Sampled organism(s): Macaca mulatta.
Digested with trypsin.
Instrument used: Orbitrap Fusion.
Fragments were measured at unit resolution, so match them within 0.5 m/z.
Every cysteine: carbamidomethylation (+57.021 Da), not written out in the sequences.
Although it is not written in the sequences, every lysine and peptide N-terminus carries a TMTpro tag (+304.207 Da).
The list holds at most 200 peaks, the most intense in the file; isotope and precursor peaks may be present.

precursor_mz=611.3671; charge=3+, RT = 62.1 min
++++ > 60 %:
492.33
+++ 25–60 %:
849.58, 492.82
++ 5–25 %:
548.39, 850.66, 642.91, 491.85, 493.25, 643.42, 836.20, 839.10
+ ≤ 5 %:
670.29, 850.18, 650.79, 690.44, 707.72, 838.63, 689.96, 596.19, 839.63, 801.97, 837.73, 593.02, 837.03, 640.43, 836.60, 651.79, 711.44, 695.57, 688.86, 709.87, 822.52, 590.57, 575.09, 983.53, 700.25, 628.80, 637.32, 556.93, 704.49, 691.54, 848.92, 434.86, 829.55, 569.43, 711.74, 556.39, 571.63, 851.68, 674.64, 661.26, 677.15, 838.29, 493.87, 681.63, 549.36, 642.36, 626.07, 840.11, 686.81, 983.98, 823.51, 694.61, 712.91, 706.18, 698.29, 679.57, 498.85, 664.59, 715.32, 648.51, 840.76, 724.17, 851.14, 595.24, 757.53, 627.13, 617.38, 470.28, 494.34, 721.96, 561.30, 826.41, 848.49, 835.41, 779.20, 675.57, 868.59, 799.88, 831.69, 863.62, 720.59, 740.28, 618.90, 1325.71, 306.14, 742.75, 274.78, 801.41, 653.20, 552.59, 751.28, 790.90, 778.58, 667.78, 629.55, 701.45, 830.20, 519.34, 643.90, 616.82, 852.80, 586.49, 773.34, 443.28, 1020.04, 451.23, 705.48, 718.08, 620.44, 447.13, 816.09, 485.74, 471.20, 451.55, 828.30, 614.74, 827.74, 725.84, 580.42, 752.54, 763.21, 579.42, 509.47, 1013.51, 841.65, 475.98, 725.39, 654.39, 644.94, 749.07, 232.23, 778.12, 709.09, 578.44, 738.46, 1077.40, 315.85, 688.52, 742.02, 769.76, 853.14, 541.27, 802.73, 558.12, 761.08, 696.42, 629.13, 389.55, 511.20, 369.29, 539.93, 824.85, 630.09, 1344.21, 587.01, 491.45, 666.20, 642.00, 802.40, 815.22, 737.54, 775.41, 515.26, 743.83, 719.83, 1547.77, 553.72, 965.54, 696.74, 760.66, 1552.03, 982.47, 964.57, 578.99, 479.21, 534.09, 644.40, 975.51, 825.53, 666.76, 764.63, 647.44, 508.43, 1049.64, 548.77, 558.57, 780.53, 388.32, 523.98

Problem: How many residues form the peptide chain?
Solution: It has 8 residues.

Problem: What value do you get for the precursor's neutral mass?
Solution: By the relation M = (m/z − 1.00728) × 3, M is 1831.079 Da.

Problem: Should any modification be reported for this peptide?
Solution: Nope.

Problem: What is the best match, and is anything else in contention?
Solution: KMDPGFPK (85%); else something else (15%)

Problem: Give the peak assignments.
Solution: 434.86 (b2²⁺), 492.33 (b3²⁺), 548.39 (y2), 642.91 (b6²⁺), 695.57 (y3), 696.42 (y3 M+1), 849.58 (y5), 983.53 (b3)

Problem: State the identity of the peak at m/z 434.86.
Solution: For m/z 434.86, the assignment is b2²⁺: the first 2 residues (KM), charge 2+.